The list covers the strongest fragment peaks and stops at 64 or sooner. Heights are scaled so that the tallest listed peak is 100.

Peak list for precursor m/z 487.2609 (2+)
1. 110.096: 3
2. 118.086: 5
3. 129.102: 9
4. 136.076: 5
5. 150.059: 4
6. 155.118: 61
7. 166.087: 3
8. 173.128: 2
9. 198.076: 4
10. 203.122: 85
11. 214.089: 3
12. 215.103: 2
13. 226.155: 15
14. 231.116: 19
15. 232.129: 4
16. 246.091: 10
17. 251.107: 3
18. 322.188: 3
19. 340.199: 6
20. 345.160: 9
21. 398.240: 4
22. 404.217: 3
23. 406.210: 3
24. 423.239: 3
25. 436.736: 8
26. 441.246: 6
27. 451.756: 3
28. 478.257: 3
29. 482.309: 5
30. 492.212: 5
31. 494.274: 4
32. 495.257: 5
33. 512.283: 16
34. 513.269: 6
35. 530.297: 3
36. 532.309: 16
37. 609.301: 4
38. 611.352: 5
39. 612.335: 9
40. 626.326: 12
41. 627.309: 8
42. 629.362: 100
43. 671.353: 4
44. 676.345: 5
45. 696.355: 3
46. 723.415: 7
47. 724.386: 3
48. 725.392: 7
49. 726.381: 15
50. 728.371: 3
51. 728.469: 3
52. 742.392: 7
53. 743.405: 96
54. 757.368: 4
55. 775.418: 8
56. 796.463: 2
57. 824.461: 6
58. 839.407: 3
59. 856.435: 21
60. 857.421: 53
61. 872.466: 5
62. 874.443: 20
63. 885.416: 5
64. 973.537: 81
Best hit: VMNPKTANV - high
Calculated mass: 972.5063 Da | Error: +1.0 ppm | Share of listed intensity explained: 64% | Backbone bonds with an ion: 8 of 8 | Species: Homo sapiens | Measured neutral mass: 972.507 Da | Stretches of unproven order: none
Peak labels: 629.362 y(6); 743.405 y(7); 203.122 a(2); 857.421 y(8)-NH3; 856.435 b(8); 874.443 y(8); 231.116 b(2); 532.309 y(5); 512.283 PKTAN internal; 226.155 PK internal; 726.381 y(7)-NH3; 246.091 MN internal; 345.160 b(3); 612.335 y(6)-NH3; 725.392 y(7)-H2O; 742.392 b(7); 441.246 NPKT internal; 340.199 NPK internal; 611.352 y(6)-H2O; 118.086 y(1); 232.129 y(2); 671.353 b(6); 398.240 PKTA internal; 839.407 b(8)-NH3; 724.386 b(7)-H2O; 404.217 y(4); 478.257 precursor-H2O++; 215.103 y(2)-NH3

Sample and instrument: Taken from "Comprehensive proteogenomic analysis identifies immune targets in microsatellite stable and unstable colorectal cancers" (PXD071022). The sample originates from Homo sapiens. Sample conditions: material: primary tumor tissue (colon); clinical group: colorectal adenocarcinoma; extract: HLA class I peptides (W6/32 immunoprecipitation). The spectra come from peptides that were not subjected to protease digestion. The spectra were recorded on Orbitrap Ascend.